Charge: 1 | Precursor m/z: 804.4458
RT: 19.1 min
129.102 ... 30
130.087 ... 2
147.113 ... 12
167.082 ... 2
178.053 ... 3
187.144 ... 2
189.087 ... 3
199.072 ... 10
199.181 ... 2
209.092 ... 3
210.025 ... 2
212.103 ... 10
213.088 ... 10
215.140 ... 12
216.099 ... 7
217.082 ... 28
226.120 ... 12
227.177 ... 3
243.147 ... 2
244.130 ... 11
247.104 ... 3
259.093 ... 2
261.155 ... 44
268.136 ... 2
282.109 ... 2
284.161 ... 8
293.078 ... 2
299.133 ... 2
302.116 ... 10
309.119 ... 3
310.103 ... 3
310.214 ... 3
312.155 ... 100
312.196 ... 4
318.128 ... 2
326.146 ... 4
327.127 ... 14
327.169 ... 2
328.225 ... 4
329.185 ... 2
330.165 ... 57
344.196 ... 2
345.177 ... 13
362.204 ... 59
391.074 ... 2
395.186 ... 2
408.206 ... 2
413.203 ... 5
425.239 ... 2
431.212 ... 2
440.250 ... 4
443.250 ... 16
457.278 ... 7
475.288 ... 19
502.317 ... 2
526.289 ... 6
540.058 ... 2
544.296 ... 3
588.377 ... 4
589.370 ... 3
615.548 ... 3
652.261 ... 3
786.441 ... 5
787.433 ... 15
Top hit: DTLLTNK (very high, 99%)
PTMs: none
Molecular formula: C34H61N9O13
Monoisotopic mass: 803.4389 Da
Error: -0.4 ppm
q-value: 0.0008
Organism: Staphylococcus aureus
Stretches of unproven order: D1-T2
Peak assignments:
147.113  y1
261.155  y2
362.204  y3
475.288  y4
588.377  y5
217.082  b2
330.165  b3
443.250  b4
544.296  b5
129.102  y1-H2O
243.147  y2-H2O
457.278  y4-H2O
425.239  b4-H2O
526.289  b5-H2O
189.087  a2
786.441  precursor-H2O
187.144  internal-TL-CO
199.181  internal-LL-CO
215.140  internal-TL
216.099  internal-TN
227.177  internal-LL
310.214  internal-TLL-H2O
328.225  internal-TLL
329.185  internal-LTN

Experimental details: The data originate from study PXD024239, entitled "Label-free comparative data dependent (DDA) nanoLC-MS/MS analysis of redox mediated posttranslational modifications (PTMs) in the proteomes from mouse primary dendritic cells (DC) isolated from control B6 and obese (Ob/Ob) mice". Sample origin: Mus musculus. Proteins were proteolysed with trypsin. These spectra were measured on Q Exactive HF.